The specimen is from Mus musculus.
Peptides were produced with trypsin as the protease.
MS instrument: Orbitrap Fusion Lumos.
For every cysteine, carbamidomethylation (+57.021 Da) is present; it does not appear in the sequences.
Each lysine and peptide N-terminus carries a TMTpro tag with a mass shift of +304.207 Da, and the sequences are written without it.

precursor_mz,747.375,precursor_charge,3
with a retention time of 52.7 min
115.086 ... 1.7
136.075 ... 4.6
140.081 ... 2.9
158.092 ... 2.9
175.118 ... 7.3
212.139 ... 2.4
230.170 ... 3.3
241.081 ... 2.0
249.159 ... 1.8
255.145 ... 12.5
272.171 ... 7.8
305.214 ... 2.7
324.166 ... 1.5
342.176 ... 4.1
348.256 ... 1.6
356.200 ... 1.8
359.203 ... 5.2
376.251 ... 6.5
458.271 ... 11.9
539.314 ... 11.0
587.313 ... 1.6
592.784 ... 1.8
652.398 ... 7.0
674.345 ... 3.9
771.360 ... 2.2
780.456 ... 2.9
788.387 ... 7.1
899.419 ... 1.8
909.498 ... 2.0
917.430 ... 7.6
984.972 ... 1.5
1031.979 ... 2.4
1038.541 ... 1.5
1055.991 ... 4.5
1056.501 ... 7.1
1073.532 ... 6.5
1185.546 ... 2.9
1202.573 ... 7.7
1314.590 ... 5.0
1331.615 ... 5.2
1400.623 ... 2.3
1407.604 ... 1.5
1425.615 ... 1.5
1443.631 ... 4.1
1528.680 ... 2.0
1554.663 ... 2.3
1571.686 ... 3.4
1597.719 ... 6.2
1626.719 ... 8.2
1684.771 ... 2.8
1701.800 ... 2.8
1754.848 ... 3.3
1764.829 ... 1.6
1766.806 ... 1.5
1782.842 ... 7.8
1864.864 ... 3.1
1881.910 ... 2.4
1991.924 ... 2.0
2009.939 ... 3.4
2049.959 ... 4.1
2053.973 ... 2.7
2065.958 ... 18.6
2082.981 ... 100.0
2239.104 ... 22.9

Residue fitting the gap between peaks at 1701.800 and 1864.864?
The peaks are 163.064 apart, matching tyrosine (Y) with residue mass 163.063.

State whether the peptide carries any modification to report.
Negative.

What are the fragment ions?
136.075 (immonium Y), 158.092 (y1-17), 175.118 (y1), 255.145 (y2-17), 272.171 (y2), 305.214 (tag ion), 342.176 (y3-17), 348.256 (a1), 359.203 (y3), 376.251 (b1), 458.271 (y4), 539.314 (b2), 587.313 (y5), 592.784 (y10-18(2+)), 652.398 (b3), 674.345 (y6), 771.360 (y7-17), 780.456 (b4), 788.387 (y7), 899.419 (y8-18), 909.498 (b5), 917.430 (y8), 984.972 (b14(2+)), 1038.541 (b6), 1056.501 (y9-17), 1073.532 (y9), 1185.546 (y10-17), 1202.573 (y10), 1314.590 (y11-17), 1331.615 (y11), 1443.631 (y12-17), 1571.686 (y13-17), 1684.771 (y14-17), 1701.800 (y14), 1754.848 (a12), 1764.829 (b12-18), 1782.842 (b12), 1864.864 (y15), 1881.910 (b13)

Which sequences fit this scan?
AYLQEEERENSEVSPR [0.99]

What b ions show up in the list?
b1, b2, b3, b4, b5, b6, b12, b13 and b14.